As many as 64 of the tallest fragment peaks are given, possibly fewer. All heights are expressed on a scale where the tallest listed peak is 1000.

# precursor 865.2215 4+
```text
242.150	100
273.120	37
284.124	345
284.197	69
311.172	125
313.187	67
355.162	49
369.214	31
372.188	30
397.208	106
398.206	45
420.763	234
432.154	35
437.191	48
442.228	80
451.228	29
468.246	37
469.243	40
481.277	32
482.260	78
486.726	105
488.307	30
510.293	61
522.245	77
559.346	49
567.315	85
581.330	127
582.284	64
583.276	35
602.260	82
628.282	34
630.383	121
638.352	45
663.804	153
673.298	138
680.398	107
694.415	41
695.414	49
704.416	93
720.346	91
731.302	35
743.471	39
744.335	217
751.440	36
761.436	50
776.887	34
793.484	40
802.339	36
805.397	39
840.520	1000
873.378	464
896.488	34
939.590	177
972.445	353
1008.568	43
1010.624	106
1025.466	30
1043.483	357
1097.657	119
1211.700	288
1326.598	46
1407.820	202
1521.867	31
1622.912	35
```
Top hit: [+57.0215]-ALAEC[+57.0215]AAEVAPDALIGIITNPVNSAVPIAAEVLK (confidence 70%); or other (confidence 30%)
Labelled peaks: {"242.150": "b2", "273.120": "int(NSA)", "284.124": "int(APD)", "284.197": "int(LIG)", "311.172": "int(NPV)", "313.187": "b3", "355.162": "int(APDA)", "372.188": "int(VNSA)", "397.208": "int(EVAP)", "398.206": "int(PVNS)", "420.763": "y8²⁺", "432.154": "int(AEC[+57.0215]A)", "442.228": "b4", "469.243": "int(PVNSA)", "482.260": "int(PIAAE)", "488.307": "y4", "510.293": "int(PDALI)", "559.346": "y5", "567.315": "int(PDALIG)", "581.330": "int(PIAAEV)", "602.260": "b5", "630.383": "y6", "673.298": "b6", "695.414": "y14-H2O²⁺", "704.416": "y14²⁺", "743.471": "y7", "744.335": "b7", "761.436": "y15²⁺", "840.520": "y8", "873.378": "b8", "939.590": "y9", "972.445": "b9", "1010.624": "y10", "1025.466": "b10-H2O", "1043.483": "b10", "1097.657": "y11", "1211.700": "y12", "1326.598": "b13", "1407.820": "y14", "1521.867": "y15", "1622.912": "y16"}

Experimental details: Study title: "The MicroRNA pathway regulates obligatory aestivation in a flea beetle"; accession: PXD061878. This sample is of Psylliodes chrysocephalus origin. Sample conditions: material: whole body, adult females (pool of 4). The protein sample was treated with trypsin for digestion. Note that the data were acquired on Q Exactive with HCD fragmentation.